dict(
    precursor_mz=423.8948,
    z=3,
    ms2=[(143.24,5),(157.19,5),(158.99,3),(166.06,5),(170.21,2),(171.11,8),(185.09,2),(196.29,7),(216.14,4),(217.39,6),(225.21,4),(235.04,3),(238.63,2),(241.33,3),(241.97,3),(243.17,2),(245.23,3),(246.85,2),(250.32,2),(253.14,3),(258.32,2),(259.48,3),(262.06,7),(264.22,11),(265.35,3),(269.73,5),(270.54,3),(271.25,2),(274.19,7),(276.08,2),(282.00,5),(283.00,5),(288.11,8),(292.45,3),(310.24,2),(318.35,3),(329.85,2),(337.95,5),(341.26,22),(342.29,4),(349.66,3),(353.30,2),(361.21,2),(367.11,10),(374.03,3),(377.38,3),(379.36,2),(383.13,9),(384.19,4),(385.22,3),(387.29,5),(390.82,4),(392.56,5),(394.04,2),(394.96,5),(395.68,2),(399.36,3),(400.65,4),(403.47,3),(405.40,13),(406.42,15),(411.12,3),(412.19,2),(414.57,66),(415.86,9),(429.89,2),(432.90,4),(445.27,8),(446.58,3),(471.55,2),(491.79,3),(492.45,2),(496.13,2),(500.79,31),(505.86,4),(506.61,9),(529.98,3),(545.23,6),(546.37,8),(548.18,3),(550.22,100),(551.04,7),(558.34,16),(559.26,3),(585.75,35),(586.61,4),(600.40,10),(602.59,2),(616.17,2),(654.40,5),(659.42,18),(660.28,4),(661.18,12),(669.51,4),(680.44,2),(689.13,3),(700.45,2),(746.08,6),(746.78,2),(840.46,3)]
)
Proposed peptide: VAVC[Carbamidomethyl]DAASHVLK (99%)
PTMs: carbamidomethylation on C4
Elemental formula: C54H92N16O17S
Calculated mass: 1268.6547 Da
Mass error: +6.2 ppm
Explained intensity: 31%
Protein: Os12g0555500 protein (Os12g0555500, B9GDP9)
Protein positions: 70-81
Residues the ladder does not order: A7-K12
Fragment ions: b2 at 171.11, y3-18 at 341.26, y9^2+ at 500.79, b5 at 545.23, y10^2+ at 550.22, y11^2+ at 585.75, y6 at 654.40, y8 at 840.46

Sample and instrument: The sample comes from Oryza sativa. The digesting enzyme was trypsin. Instrument | LTQ Orbitrap. Fragments were measured at unit resolution, so match them within 0.5 m/z.